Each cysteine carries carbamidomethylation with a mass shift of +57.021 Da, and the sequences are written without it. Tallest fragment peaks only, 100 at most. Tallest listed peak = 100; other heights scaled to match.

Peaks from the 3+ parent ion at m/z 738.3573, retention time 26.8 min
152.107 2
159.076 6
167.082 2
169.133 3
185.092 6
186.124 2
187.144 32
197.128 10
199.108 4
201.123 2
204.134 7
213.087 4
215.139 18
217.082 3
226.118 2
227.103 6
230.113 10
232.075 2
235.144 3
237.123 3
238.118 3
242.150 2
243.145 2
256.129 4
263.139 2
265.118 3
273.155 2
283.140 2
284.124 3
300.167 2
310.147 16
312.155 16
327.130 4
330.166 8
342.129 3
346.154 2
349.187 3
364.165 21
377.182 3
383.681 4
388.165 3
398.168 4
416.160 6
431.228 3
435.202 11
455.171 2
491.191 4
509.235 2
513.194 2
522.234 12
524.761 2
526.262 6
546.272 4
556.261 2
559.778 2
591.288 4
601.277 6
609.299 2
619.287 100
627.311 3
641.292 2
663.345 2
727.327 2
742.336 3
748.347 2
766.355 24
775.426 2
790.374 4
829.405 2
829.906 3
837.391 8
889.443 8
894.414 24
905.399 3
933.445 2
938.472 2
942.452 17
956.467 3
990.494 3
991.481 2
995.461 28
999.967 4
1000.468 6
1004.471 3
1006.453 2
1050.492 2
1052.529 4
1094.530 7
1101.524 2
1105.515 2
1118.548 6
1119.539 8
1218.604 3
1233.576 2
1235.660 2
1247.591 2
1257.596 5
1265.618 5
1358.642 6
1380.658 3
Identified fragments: 204.134: y2 | 364.165: y3 | 435.202: y4 | 522.234: y5 | 619.287: y6 | 310.147: y6++ | 766.355: y7 | 383.681: y7++ | 837.391: y8 | 894.414: y9 | 995.461: y10 | 1094.530: y11 | 1257.596: y12 | 1358.642: y13 | 829.405: y16++ | 942.452: y18++ | 999.967: y19++ | 1050.492: y20++ | 215.139: b2 | 330.166: b3 | 556.261: b5 | 727.327: b7 | 956.467: b9 | 1119.539: b10 | 1218.604: b11 | 186.124: y2-H2O | 346.154: y3-H2O | 601.277: y6-H2O | 748.347: y7-H2O | 933.445: y18-H2O++ | 197.128: b2-H2O | 312.155: b3-H2O | 1101.524: b10-H2O | 187.144: a2 | 159.076: int TG | 167.082: int PS-H2O | 185.092: int PS | 199.108: int PE-CO | 201.123: int VT | 213.087: int DP | 217.082: int TD | 227.103: int PE | 230.113: int TGA | 232.075: int AC | 235.144: int YV-CO | 237.123: int TY-CO | 238.118: int PSA-H2O | 243.145: int NK | 256.129: int PSA | 263.139: int YV | 265.118: int TY | 284.124: int PEG | 300.167: int GNK | 342.129: int DPE | 377.182: int TGAF | 398.168: int PEGN | 416.160: int PSAC | 526.262: int PEGNK | 627.311: int PEGNKT | 829.906: y16++ iso1 | 1000.468: y19++ iso1
Candidates:
1) ITDPEGNKTYVTGAFPSACGK [almost certain, 99%]
Modified residues: only the fixed ones
Theoretical neutral mass: 2212.0470 Da
Matched intensity: 83%
Backbone bonds with an ion: 17 of 20
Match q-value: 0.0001
Measured neutral mass: 2212.050 Da
Stretches of unproven order: P4-E5, G6-N7, G20-K21

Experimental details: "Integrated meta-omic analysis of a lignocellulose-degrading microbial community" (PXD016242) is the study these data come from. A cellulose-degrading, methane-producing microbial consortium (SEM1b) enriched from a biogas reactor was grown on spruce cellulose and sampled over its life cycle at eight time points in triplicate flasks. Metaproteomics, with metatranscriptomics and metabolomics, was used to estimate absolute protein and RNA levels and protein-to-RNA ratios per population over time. Conditions of this sample: organism: SEM1b microbial consortium (Ruminiclostridium thermocellum, Coprothermobacter proteolyticus, Methanothermobacter thermautotrophicus and others); material: cells from culture; medium: spruce cellulose medium; time: 23 h. enzyme=trypsin. Setup: Q Exactive, HCD.